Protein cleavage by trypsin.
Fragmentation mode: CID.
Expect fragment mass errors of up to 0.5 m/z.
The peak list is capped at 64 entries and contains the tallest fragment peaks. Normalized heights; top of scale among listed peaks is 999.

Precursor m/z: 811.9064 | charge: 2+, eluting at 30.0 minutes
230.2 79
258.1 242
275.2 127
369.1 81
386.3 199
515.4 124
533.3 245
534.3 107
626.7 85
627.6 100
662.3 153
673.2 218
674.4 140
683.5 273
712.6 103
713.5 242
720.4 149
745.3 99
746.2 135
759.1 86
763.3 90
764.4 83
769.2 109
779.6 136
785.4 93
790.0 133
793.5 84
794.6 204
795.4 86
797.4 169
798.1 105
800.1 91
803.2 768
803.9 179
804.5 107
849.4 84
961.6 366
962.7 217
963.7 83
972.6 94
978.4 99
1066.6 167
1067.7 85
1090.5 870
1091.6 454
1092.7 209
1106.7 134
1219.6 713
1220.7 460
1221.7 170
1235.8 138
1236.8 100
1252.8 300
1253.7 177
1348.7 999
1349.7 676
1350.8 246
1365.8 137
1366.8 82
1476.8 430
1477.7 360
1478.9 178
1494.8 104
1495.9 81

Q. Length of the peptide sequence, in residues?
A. Number of residues: 13.

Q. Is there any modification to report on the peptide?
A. Yes. The peptide carries the following: carbamidomethylation on the N-terminus.

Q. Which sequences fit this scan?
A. [+57.0215]-SLIGERFTEEEQK (prob. 0.85)

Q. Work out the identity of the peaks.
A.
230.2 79 a2
258.1 242 b2
275.2 127 y2
369.1 81 ?
386.3 199 y3-H2O
515.4 124 y4-H2O
533.3 245 y4
534.3 107 y4 iso1
626.7 85 ?
627.6 100 ?
662.3 153 y5
673.2 218 ?
674.4 140 ?
683.5 273 y11^2
712.6 103 ?
713.5 242 b6
720.4 149 ?
745.3 99 ?
746.2 135 ?
759.1 86 ?
763.3 90 y6
764.4 83 ?
769.2 109 ?
779.6 136 ?
785.4 93 ?
790.0 133 ?
793.5 84 ?
794.6 204 ?
795.4 86 ?
797.4 169 ?
798.1 105 ?
800.1 91 ?
803.2 768 prec-H2O^2
803.9 179 ?
804.5 107 ?
849.4 84 ?
961.6 366 b8
962.7 217 b8 iso1
963.7 83 ?
972.6 94 ?
978.4 99 ?
1066.6 167 y8
1067.7 85 y8 iso1
1090.5 870 b9
1091.6 454 b9 iso1
1092.7 209 ?
1106.7 134 ?
1219.6 713 b10
1220.7 460 b10 iso1
1221.7 170 ?
1235.8 138 ?
1236.8 100 ?
1252.8 300 y10
1253.7 177 y10 iso1
1348.7 999 b11
1349.7 676 b11 iso1
1350.8 246 ?
1365.8 137 y11
1366.8 82 y11 iso1
1476.8 430 b12
1477.7 360 b12 iso1
1478.9 178 ?
1494.8 104 ?
1495.9 81 ?

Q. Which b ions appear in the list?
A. b2, b6, b8, b9, b10, b11 and b12.

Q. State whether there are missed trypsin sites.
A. 1, on the C-terminal side of R6.

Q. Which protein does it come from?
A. Uncharacterized protein YkzF (ykzF, O31697), residues 4 to 16.

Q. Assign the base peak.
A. At m/z 1348.7: b11, corresponding to the first 11 residues (SLIGERFTEEE), charge 1+.